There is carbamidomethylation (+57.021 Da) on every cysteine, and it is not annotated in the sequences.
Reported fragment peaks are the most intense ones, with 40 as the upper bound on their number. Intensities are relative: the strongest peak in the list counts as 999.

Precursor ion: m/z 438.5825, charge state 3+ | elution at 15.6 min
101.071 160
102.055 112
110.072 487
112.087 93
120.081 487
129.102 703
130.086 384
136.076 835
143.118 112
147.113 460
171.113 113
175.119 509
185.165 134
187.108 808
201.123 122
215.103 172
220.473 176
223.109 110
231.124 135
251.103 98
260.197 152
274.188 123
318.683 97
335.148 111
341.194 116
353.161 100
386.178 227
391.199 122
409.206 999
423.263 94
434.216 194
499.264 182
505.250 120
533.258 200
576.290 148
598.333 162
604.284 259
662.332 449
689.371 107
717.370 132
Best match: NKHQGVNLYIK
Estimated confidence: strong
Next best: none found
Formula: C59H96N18O16
Backbone bonds with an ion: 3 of 10
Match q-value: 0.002
Protein match: Polyadenylate-binding protein (PF3D7_1224300, Q8I5H4)
Organism: Plasmodium falciparum
Peak identities:
| m/z | ion |
|---|---|
| 147.113 | y1+ |
| 260.197 | y2+ |
| 423.263 | y3+ |
| 129.102 | y1-H2O+ |
| 130.086 | y1-NH3+ |
| 391.199 | NLY internal |
| 101.071 | immonium Q |
| 110.072 | immonium H |
| 136.076 | immonium Y |

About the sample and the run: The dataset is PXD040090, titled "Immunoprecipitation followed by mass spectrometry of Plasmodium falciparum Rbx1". In terms of species, the sample is from Plasmodium falciparum 3D7. The sample: genotype: episomal PfRbx1-myc expression; treatment: Myc-Trap immunoprecipitation; extract: anti-Myc immunoprecipitate eluate. The digesting enzyme was trypsin. The measurements used Q Exactive HF as the mass spectrometer and HCD for fragmentation.